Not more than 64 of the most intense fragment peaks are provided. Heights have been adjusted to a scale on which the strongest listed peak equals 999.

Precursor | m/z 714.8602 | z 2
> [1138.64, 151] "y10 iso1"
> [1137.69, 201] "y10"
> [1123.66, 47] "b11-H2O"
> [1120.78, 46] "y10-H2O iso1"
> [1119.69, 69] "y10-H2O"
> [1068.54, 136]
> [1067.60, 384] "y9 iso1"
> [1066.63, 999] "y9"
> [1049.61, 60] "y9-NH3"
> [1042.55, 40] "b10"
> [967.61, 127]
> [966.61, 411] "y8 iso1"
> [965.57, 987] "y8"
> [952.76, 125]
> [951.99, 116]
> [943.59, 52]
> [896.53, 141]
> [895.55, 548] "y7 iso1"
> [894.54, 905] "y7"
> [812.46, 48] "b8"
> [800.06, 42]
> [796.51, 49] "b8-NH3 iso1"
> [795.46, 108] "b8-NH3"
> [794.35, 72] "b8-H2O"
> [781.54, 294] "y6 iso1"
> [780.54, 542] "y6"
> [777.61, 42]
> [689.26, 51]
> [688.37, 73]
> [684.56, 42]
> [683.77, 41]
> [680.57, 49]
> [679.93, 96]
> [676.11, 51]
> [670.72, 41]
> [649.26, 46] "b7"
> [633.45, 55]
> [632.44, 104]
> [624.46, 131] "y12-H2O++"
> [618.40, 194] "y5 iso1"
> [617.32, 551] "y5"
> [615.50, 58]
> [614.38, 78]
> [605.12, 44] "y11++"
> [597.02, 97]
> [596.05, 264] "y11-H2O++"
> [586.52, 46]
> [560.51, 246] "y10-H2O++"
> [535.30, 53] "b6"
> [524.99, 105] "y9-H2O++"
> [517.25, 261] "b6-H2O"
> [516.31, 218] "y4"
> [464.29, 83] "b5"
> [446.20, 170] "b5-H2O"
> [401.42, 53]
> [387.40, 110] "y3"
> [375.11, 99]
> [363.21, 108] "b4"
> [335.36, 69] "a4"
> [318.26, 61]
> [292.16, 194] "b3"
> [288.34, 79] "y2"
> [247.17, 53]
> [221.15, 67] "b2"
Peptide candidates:
  YGAATANYTEVLR (99%)
Modified residues: none; Calculated mass: 1427.7045 Da; Precursor mass error: +0.9 ppm; Matched intensity: 82%; Backbone bonds with an ion: 10 of 12; Protein match: Glycerol-3-phosphate dehydrogenase (GPD2, F1NCA2); Protein positions: 239-251; Taxon: Gallus gallus; Neutral mass: 1427.706 Da; Order not shown by the fragments: Y1-G2, L12-R13

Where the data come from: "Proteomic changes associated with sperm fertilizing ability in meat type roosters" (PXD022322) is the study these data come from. Sample origin: Gallus gallus. Sperm protein content of fertile (fertility above 70%) and subfertile (below 40%) meat-type roosters was compared by label-free GeLC-MS/MS. The aim was to find proteins linked to sperm fertilizing ability. Sample conditions: material: spermatozoa. Enzyme: trypsin. For these measurements the instrument was LTQ Orbitrap Velos. Expect fragment mass errors of up to 0.5 m/z.